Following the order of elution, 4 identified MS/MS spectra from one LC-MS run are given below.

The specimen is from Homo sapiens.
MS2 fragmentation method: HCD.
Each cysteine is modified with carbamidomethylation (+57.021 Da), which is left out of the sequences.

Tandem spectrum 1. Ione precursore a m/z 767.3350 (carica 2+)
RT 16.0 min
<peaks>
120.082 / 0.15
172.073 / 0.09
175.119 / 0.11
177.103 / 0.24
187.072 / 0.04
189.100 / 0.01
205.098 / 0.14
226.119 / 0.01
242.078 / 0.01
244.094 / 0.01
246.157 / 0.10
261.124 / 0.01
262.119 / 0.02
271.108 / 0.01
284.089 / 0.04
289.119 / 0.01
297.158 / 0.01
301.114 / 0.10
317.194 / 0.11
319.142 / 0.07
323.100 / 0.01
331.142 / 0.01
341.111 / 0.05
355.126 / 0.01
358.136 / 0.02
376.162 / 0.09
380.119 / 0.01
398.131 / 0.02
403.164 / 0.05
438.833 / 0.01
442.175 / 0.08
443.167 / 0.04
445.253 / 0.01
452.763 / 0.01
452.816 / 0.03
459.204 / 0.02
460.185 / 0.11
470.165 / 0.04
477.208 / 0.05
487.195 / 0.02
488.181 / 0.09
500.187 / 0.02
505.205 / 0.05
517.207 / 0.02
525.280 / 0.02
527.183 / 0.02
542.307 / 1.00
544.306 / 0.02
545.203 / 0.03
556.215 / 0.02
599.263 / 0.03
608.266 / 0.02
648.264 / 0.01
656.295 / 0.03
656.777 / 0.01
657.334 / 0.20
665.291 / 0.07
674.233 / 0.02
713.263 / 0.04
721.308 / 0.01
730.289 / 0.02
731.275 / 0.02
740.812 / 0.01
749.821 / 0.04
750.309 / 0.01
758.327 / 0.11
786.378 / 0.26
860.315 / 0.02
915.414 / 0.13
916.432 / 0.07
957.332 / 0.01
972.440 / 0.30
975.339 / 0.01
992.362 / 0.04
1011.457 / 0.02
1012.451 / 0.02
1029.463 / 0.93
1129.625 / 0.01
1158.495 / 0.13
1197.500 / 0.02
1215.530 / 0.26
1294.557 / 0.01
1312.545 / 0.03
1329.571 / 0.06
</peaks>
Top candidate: GFNGEGGEEDPQAAR - 99%
Monoisotopic mass: 1532.6492 Da
Observed mass: 1532.655 Da
Interpreted peaks: 175.119 (y(1)), 246.157 (y(2)), 317.194 (y(3)), 445.253 (y(4)), 542.307 (y(5)), 657.334 (y(6)), 786.378 (y(7)), 915.414 (y(8)), 972.440 (y(9)), 1029.463 (y(10)), 1158.495 (y(11)), 1215.530 (y(12)), 608.266 (y(12)²⁺), 1329.571 (y(13)), 665.291 (y(13)²⁺), 205.098 (b(2)), 319.142 (b(3)), 376.162 (b(4)), 505.205 (b(5)), 992.362 (b(10)), 525.280 (y(5)-NH3), 1011.457 (y(10)-H2O), 599.263 (y(12)-H2O²⁺), 1312.545 (y(13)-NH3), 656.777 (y(13)-NH3²⁺), 487.195 (b(5)-H2O), 488.181 (b(5)-NH3), 545.203 (b(6)-NH3), 730.289 (b(8)-H2O), 860.315 (b(9)-NH3), 975.339 (b(10)-NH3), 177.103 (a(2)), 477.208 (a(5)), 758.327 (p-H2O²⁺), 172.073 (int NG), 187.072 (int GE), 226.119 (int PQ), 244.094 (int GEG), 262.119 (int FN), 297.158 (int PQA), 301.114 (int NGE), 358.136 (int NGEG), 120.082 (Imm-F), 1012.451 (y(10)-H2O isotope)

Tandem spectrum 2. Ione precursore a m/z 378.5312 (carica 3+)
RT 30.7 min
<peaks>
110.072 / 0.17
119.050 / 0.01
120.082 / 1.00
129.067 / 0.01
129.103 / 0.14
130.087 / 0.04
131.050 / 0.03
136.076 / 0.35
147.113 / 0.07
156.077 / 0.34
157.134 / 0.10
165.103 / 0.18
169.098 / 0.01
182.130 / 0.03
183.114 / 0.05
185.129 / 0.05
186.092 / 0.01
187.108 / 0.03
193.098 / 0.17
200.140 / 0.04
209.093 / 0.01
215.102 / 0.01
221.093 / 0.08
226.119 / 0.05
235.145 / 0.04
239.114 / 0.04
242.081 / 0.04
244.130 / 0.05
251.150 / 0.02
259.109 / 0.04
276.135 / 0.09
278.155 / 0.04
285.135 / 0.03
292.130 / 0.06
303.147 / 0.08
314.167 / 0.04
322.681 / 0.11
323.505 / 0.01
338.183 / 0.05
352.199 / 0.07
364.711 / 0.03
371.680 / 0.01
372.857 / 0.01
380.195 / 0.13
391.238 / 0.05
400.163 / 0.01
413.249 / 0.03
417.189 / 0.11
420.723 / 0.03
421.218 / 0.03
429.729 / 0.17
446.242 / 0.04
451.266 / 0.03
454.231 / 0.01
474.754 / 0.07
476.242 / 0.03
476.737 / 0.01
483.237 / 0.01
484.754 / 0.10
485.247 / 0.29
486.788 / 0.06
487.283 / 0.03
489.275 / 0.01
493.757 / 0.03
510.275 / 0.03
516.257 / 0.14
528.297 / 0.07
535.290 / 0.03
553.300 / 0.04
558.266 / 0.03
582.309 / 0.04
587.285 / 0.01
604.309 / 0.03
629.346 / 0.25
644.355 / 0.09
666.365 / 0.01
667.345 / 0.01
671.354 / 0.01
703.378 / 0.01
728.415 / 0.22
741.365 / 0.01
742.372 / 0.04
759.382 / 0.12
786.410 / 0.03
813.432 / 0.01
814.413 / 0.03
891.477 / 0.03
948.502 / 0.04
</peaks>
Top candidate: FQVDKVNFH - 99%
Monoisotopic mass: 1132.5665 Da
Observed mass: 1132.572 Da
Interpreted peaks: 156.077 (y(1)), 303.147 (y(2)), 417.189 (y(3)), 516.257 (y(4)), 644.355 (y(5)), 322.681 (y(5)²⁺), 759.382 (y(6)), 380.195 (y(6)²⁺), 429.729 (y(7)²⁺), 493.757 (y(8)²⁺), 276.135 (b(2)), 285.135 (y(2)-H2O), 400.163 (y(3)-NH3), 314.167 (y(5)-NH3²⁺), 741.365 (y(6)-H2O), 371.680 (y(6)-NH3²⁺), 420.723 (y(7)-H2O²⁺), 421.218 (y(7)-NH3²⁺), 484.754 (y(8)-H2O²⁺), 485.247 (y(8)-NH3²⁺), 259.109 (b(2)-NH3), 813.432 (b(7)-H2O), 814.413 (b(7)-NH3), 372.857 (p-NH3³⁺), 187.108 (int VD-CO), 215.102 (int VD), 244.130 (int DK), 110.072 (Imm-H), 120.082 (Imm-F)

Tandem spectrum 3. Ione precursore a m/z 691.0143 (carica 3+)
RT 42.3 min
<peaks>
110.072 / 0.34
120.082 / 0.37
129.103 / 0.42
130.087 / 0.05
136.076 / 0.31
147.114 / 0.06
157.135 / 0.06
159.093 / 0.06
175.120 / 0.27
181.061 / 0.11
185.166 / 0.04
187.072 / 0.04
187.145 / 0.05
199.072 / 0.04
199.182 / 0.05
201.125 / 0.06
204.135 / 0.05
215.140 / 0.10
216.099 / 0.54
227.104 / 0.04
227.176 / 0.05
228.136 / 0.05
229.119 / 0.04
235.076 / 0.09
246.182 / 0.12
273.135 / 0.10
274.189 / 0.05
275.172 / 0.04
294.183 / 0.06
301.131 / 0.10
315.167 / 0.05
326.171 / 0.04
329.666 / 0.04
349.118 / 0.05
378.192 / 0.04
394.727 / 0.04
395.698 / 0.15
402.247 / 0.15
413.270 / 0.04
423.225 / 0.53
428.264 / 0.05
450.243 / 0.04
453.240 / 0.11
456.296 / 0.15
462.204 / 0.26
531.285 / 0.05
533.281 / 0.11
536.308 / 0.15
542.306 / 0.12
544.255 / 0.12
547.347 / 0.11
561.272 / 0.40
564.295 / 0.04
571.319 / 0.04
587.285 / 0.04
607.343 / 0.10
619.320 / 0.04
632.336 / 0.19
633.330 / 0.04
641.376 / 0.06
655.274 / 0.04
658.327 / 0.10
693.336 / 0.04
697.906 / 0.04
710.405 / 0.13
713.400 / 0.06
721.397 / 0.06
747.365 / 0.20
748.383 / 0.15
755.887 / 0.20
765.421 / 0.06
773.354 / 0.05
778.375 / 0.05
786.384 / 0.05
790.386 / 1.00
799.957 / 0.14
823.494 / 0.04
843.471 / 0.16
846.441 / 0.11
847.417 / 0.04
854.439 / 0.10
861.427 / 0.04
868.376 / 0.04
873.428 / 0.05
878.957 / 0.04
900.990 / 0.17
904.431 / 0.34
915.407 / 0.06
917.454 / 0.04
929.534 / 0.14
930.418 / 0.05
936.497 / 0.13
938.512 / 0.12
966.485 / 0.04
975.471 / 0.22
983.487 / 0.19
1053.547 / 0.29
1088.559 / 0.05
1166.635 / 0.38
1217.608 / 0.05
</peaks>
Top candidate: M(+15.99)SNLVPPVELANPENQFR - 99%
Monoisotopic mass: 2070.0204 Da
Observed mass: 2070.021 Da
Interpreted peaks: 175.120 (y(1)), 450.243 (y(3)), 564.295 (y(4)), 693.336 (y(5)), 790.386 (y(6)), 395.698 (y(6)²⁺), 904.431 (y(7)), 975.471 (y(8)), 1088.559 (y(9)), 1217.608 (y(10)), 755.887 (y(13)²⁺), 235.076 (b(2)), 349.118 (b(3)), 462.204 (b(4)), 561.272 (b(5)), 658.327 (b(6)), 854.439 (b(8)), 983.487 (b(9)), 773.354 (y(6)-NH3), 747.365 (y(13)-NH3²⁺), 533.281 (a(5)), 294.183 (int VPP), 315.167 (int SNL), 326.171 (int PVE), 423.225 (int PPVE), 536.308 (int PPVEL), 607.343 (int PPVELA), 120.082 (Imm-F)

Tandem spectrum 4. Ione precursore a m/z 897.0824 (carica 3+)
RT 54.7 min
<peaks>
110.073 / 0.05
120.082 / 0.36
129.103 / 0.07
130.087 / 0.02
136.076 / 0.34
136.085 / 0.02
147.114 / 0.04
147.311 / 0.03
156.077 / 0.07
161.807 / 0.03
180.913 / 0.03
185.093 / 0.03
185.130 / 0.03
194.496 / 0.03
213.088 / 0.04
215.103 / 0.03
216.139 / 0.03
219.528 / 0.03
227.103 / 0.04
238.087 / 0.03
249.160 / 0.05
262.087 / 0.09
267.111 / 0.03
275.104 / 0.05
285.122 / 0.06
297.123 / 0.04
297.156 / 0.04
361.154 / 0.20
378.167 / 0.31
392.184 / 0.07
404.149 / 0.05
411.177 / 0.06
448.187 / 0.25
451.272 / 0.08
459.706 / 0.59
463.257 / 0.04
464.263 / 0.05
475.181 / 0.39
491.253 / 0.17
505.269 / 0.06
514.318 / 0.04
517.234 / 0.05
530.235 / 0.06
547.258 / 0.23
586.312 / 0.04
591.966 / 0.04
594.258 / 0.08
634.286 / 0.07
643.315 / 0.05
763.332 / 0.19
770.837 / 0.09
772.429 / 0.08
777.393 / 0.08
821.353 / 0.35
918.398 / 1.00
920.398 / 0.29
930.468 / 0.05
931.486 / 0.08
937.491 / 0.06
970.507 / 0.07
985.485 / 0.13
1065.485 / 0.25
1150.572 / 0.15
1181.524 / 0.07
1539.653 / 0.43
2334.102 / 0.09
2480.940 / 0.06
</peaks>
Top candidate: VDYILSVM(+15.99)NVPDFDFPPEFYEH - 90%
Monoisotopic mass: 2688.2094 Da
Observed mass: 2688.225 Da
Interpreted peaks: 156.077 (y(1)), 285.122 (y(2)), 448.187 (y(3)), 821.353 (y(6)), 411.177 (y(6)²⁺), 918.398 (y(7)), 459.706 (y(7)²⁺), 1065.485 (y(8)), 1539.653 (y(12)), 215.103 (b(2)), 378.167 (b(3)), 491.253 (b(4)), 1150.572 (b(10)), 267.111 (y(2)-H2O), 772.429 (b(7)-H2O), 463.257 (a(4)), 185.093 (int PD-CO), 213.088 (int PD), 227.103 (int PE), 262.087 (int M(+15.99)N), 361.154 (int VM(+15.99)N), 392.184 (int DYI), 505.269 (int DYIL), 634.286 (int PPEFY), 763.332 (int PPEFYE), 110.073 (Imm-H), 120.082 (Imm-F), 136.076 (Imm-Y)